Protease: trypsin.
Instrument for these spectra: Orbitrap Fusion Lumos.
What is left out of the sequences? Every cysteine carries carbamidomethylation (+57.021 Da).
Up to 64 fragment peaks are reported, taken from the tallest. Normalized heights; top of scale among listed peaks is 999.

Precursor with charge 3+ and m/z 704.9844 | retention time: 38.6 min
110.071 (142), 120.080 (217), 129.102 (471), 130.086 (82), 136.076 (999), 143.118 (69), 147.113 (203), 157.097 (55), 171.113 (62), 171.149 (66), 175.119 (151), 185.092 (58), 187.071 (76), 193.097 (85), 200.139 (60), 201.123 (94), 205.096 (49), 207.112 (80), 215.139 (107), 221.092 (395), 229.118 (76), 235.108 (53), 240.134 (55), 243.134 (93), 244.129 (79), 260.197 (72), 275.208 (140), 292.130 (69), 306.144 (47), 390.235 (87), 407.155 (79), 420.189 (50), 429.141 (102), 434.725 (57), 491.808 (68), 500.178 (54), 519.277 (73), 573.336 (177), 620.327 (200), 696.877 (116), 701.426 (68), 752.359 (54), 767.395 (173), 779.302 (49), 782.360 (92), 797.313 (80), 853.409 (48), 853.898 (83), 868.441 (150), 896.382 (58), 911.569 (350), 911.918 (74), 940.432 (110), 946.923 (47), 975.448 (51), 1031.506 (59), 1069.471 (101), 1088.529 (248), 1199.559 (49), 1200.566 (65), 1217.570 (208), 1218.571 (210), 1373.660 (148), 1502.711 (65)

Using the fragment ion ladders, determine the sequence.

For precursor m/z 704.9844 and charge 3+: neutral mass 2111.931 Da.

y series, C-terminal end first, starting from the mass of water plus a proton (19.018):
y1 147.113: +128.095 = K
y2 275.208: +128.095 = K
y3 390.235: +115.027 = D
y4 519.277: +129.042 = E
y5 620.327: +101.050 = T
y6 767.395: +147.068 = F
y7 868.441: +101.046 = T
y8 1031.506: +163.065 = Y
y9 1088.529: +57.023 = G
y10 1217.570: +129.041 = E
y 1373.660: +156.090 = tentatively R, or G + V, order unknown
y 1502.711: +129.051 = E
Going from the last y ion to the whole peptide (MH+): 610.23 = a stretch of undetermined residues

b series (read from the N-terminus; start 1.007, a proton):
b2 221.092: +220.085 = tentatively G + Y, order unknown
b3 292.130: +71.038 = A
b4 407.155: +115.025 = possibly D
b 797.313: +390.158 = a stretch of undetermined residues
b 896.382: +99.069 = V

Across the two ladders, b 407.155 to the complement of y 1502.711: 204.08 = tentatively F + G, order unknown
Across the two ladders, b 797.313 to the complement of y 1373.660: 57.03 = G

Sequence with mass gaps: <220.085>A<115.025><204.08>EGVEGYTFTEDKK.

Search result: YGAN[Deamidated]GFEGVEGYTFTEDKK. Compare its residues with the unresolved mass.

- YG: calculated 220.085, observed 220.085
- N[Deamidated]: calculated 115.027, observed 115.025
- GF: calculated 204.090, observed 204.08
Peptide mass: 2111.932 Da (calculated).

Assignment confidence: confident, 99%
Ions assigned:
147.113	y1
275.208	y2
390.235	y3
519.277	y4
620.327	y5
767.395	y6
868.441	y7
434.725	y7^2
1031.506	y8
1088.529	y9
1217.570	y10
1373.660	y12
1502.711	y13
853.898	y15^2
946.923	y17^2
975.448	y18^2
221.092	b2
292.130	b3
407.155	b4
797.313	b8
896.382	b9
129.102	y1-18
130.086	y1-17
1199.559	y10-18
779.302	b8-18
193.097	a2
157.097	int(GV)
187.071	int(AN[Deamidated])
201.123	int(VE-28)
205.096	int(GF)
229.118	int(VE)
244.129	int(DK)
120.080	immonium F
136.076	immonium Y
1200.566	y10-18+i
1218.571	y10+i